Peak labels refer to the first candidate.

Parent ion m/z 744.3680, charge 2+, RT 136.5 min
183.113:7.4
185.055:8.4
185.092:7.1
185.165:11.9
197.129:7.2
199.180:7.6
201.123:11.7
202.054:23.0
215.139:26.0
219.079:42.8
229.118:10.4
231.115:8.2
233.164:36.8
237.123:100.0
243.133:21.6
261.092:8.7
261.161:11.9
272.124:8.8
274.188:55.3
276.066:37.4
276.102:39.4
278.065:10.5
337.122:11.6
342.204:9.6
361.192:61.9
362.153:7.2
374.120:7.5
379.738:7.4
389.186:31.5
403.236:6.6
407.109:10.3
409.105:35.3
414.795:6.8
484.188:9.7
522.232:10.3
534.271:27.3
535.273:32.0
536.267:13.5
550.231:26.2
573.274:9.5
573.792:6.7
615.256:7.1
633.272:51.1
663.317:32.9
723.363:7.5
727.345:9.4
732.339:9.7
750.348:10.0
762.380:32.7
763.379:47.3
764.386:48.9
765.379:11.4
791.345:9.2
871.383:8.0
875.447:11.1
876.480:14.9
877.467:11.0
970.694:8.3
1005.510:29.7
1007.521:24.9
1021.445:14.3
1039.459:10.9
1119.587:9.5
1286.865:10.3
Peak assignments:
- 237.12: y2
- 361.19: a4
- 219.08: b2
- 276.10: b3
- 389.19: b4
- 550.23: int(PSSMF)
- 1021.45: b10-H2O
- 1039.46: b10
- 573.27: b6
- 727.35: b8-CH4SO
- 791.35: b8
- 272.12: int(PSS)
Peptide: AM[Oxidation]GIPSSMFTVIFA [99%]
Mods: oxidation on M2
Precursor error: +1.0 ppm
Intensity explained: 29%
Neutral mass: 1486.721 Da
Residues whose order the peaks leave open: A1-M2, P5-S6, S7-M8, F9-T10, V11-I12, F13-A14

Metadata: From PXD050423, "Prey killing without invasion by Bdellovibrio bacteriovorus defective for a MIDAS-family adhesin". Conditions of this sample: organism: Escherichia coli prey with Bdellovibrio bacteriovorus predator; strain: B. bacteriovorus HD100 Δbd0875 on E. coli S17-1; material: empty bdelloplasts enriched by Percoll gradient; genotype: predator deletion of bd0875 (MIDAS adhesin). Peptides were produced with trypsin as the protease. Acquisition details: instrument Q Exactive, fragmentation HCD.